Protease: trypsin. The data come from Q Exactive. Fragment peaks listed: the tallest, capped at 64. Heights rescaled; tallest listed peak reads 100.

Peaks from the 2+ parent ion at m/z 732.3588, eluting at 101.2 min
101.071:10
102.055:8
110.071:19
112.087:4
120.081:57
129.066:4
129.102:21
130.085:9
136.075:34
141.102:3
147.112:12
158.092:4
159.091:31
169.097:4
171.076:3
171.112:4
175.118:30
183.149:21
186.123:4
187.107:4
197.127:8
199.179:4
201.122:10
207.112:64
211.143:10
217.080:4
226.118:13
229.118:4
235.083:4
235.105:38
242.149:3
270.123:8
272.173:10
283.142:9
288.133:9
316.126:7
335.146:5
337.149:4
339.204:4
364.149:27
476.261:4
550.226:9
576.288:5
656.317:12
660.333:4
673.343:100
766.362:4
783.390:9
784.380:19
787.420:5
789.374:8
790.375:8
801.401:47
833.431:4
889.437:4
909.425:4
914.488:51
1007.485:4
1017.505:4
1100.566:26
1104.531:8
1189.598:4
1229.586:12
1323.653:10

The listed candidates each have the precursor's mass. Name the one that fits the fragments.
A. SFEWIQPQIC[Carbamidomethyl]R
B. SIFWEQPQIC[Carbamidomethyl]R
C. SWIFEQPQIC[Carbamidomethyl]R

Selected: A, SFEWIQPQIC[Carbamidomethyl]R.

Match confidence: near certain
Fragment ions:
101.071 immonium Q
102.055 immonium E
112.087 immonium R-NH3
120.081 immonium F
158.092 y1-NH3
159.091 immonium W
175.118 y1
207.112 a2
226.118 int QP
235.105 b2
242.149 int IQ
288.133 int EW-CO
316.126 int EW
335.146 y2
339.204 int IQP
364.149 b3
550.226 b4
576.288 y4
656.317 y5-NH3
673.343 y5
784.380 y6-NH3
801.401 y6
914.488 y7
1100.566 y8
1229.586 y9